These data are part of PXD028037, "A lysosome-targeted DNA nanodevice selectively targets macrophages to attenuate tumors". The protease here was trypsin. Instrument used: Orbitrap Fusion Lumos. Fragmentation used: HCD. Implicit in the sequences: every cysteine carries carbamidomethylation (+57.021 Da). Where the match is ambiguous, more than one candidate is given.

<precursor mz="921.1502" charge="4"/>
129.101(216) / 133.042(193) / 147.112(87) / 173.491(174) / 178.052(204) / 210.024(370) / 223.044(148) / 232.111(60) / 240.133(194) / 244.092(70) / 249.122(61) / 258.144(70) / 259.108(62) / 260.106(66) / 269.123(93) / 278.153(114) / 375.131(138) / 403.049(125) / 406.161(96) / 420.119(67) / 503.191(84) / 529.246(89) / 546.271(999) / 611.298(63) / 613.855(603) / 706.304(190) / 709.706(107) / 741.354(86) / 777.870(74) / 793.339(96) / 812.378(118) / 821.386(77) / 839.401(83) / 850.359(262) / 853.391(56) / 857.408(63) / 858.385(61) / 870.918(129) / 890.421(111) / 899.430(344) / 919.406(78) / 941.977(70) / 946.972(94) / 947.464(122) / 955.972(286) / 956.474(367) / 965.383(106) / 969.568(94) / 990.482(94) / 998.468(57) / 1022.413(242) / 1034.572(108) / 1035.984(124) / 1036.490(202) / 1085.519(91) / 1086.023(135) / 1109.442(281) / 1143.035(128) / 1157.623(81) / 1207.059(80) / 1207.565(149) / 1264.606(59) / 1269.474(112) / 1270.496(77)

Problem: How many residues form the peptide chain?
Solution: 34 residues long.

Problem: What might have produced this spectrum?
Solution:
1. EFEKPGACPKPSPESVGICVDQCSGDGSCPGNMK, 0.99

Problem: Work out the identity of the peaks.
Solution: 147.11 = y1 | 278.15 = y2 | 546.27 = y5 | 706.30 = y6 | 793.34 = y7 | 850.36 = y8 | 965.38 = y9 | 1022.41 = y10 | 1109.44 = y11 | 1269.47 = y12 | 406.16 = b3 | 919.41 = b8 | 777.87 = b14^2 | 821.39 = b15^2 | 870.92 = b16^2 | 899.43 = b17^2 | 955.97 = b18^2 | 1035.98 = b19^2 | 1085.52 = b20^2 | 1143.04 = b21^2 | 1207.06 = b22^2 | 858.39 = b23^3 | 129.10 = y1-H2O | 529.25 = y5-NH3 | 503.19 = y10-NH3^2 | 259.11 = b2-H2O | 741.35 = b7-H2O | 812.38 = b15-H2O^2 | 890.42 = b17-H2O^2 | 946.97 = b18-H2O^2 | 947.46 = b18-NH3^2 | 249.12 = a2 | 232.11 = CV-CO internal | 240.13 = EK-H2O internal | 244.09 = DQ internal | 258.14 = EK internal | 260.11 = CV internal | 269.12 = PGN internal | 375.13 = CVD internal | 420.12 = CSGD internal | 611.30 = PGACPK internal | 133.04 = immonium C(cam) | 956.47 = b18^2 13C | 1036.49 = b19^2 13C | 1086.02 = b20^2 13C | 1207.57 = b22^2 13C

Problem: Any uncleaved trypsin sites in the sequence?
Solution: Zero missed sites.